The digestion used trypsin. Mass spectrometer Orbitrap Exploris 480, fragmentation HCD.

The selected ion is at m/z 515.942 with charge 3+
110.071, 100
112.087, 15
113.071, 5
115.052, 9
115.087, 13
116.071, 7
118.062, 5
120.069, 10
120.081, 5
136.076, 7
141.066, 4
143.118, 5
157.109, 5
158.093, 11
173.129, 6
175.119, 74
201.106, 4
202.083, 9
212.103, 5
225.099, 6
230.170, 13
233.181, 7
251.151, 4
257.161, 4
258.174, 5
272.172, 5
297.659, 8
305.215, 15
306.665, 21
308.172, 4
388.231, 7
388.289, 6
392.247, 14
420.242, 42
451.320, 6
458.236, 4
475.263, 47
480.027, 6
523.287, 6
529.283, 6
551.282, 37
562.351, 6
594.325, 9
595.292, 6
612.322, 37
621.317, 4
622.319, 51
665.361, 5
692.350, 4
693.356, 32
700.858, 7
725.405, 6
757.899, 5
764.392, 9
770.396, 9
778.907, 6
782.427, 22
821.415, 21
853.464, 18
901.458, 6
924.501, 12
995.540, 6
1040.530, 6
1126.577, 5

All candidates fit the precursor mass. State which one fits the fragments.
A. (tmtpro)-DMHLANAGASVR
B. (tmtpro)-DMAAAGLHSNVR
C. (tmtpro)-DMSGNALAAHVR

B
Matched b and y ions: 6 for A, 17 for B and 5 for C.

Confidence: high
Matched peaks: immonium H at 110.07, immonium R-NH3 at 112.09, y1-H2O at 157.11, y1-NH3 at 158.09, y1 at 175.12, int. SN at 202.08, int. HS at 225.10, int. LH at 251.15, y2-NH3 at 257.16, y5-H2O++ at 297.66, cleaved tag at 305.22, y5++ at 306.67, int. GLH at 308.17, y3 at 388.23, a1 at 392.25, b1 at 420.24, y4-NH3 at 458.24, y4 at 475.26, a2 at 523.29, b2 at 551.28, a3 at 594.33, y5-NH3 at 595.29, y5 at 612.32, b3 at 622.32, a4 at 665.36, b4 at 693.36, y6 at 725.41, b5 at 764.39, y7 at 782.43, b6 at 821.42, y8 at 853.46, y9 at 924.50, y10 at 995.54, y11 at 1126.58